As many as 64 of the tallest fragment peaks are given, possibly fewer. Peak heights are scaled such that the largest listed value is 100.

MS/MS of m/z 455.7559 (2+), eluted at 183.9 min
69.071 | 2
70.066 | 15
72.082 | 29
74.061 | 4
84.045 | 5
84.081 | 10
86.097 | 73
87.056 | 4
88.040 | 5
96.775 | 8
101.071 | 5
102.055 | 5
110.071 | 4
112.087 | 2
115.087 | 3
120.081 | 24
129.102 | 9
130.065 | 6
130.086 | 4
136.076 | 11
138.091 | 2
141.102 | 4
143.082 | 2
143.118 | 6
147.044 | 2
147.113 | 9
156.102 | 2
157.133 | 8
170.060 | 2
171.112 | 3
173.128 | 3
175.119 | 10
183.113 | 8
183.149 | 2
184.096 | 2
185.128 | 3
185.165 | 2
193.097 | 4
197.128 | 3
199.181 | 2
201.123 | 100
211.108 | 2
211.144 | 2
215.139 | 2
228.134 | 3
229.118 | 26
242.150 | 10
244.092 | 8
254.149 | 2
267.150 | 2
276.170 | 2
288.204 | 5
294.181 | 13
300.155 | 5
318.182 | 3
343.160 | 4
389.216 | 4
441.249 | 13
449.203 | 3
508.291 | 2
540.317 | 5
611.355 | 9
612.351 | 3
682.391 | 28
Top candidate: DLAAVFFK
Confidence: 99%
Monoisotopic mass: 909.4960 Da
Mass error: +1.4 ppm
Share of listed intensity explained: 73%
Bonds covered: 6 of 7
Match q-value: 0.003
Residues whose order the peaks leave open: D1-L2
Fragment matches: 147.113 (y(1) +K) | 294.181 (y(2) +F) | 441.249 (y(3) +F) | 540.317 (y(4) +V) | 611.355 (y(5) +A) | 682.391 (y(6) +A) | 229.118 (b(2) +DL) | 300.155 (b(3) +A) | 129.102 (y(1)-H2O) | 130.086 (y(1)-NH3) | 276.170 (y(2)-H2O) | 211.108 (b(2)-H2O) | 88.040 (a(1)) | 201.123 (a(2)) | 115.087 (internal-AA-CO) | 143.082 (internal-AA) | 143.118 (internal-AV-CO) | 157.133 (internal-LA-CO) | 171.112 (internal-AV) | 185.128 (internal-LA) | 242.150 (internal-AAV) | 318.182 (internal-AVF) | 389.216 (internal-AAVF) | 72.082 (imm V) | 84.081 (imm K-NH3) | 86.097 (imm L/I) | 120.081 (imm F)

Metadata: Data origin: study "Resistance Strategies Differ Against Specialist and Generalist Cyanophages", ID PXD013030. Sample conditions: organism: Synechococcus; treatment: cyanophage infection. The sample was digested using trypsin. The spectra come from Q Exactive, and fragmentation was by HCD.